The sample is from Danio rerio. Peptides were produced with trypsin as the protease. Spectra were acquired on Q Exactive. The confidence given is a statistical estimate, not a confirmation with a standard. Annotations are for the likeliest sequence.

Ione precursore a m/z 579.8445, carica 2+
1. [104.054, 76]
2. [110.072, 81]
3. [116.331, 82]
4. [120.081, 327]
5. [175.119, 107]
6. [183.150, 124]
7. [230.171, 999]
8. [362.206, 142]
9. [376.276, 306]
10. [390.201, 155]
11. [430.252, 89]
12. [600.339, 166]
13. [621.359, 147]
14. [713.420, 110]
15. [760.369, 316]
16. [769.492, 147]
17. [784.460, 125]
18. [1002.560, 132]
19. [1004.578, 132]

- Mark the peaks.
  175.12 -> y1 +R | 769.49 -> y7 | 390.20 -> b1 +[TMT6plex]-C[Carbamidomethyl] | 600.34 -> b3 +PI | 713.42 -> b4 +I | 784.46 -> b5 +A | 362.21 -> a1 | 230.17 -> tag ion

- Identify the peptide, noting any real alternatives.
  * [TMT6plex]-C[Carbamidomethyl]PIIAVTR | 99%

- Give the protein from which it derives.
  Pyruvate kinase (pklr, Q7SXK3), residues 455 to 462.

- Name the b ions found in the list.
  b1, b3, b4 and b5.

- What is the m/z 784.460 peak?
  The annotation at m/z 784.460 is b5, which stands for the first 5 residues (CPIIA), charge 1+.